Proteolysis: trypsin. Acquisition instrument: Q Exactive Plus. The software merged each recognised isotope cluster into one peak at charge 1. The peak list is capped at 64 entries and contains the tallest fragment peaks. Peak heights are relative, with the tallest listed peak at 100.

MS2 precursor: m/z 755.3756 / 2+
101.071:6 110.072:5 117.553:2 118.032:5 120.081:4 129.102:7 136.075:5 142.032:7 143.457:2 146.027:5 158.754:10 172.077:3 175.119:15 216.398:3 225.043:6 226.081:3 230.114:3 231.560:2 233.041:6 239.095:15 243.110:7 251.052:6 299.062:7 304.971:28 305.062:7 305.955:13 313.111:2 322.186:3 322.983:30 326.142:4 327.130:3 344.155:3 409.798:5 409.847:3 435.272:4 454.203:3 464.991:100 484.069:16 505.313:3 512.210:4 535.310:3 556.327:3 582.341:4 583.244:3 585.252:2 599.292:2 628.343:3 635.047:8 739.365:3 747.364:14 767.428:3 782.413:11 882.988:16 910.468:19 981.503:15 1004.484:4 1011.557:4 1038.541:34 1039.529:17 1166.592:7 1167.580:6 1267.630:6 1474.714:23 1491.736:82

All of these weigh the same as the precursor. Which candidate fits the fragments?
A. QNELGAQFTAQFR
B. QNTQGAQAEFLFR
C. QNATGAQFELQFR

The answer is B. b and y ions that find a matching peak: 4 for A, 12 for B and 5 for C.

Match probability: 0.99
Fragment assignments: 175.119 is y1, 322.186 is y2, 435.272 is y3, 582.341 is y4, 782.413 is y6, 910.468 is y7, 981.503 is y8, 1038.541 is y9, 1166.592 is y10, 1267.630 is y11, 243.110 is b2, 344.155 is b3, 226.081 is b2-NH3, 326.142 is b3-H2O, 327.130 is b3-NH3, 454.203 is b4-H2O, 512.210 is b5-NH3, 583.244 is b6-NH3, 101.071 is a1, 120.081 is imm. F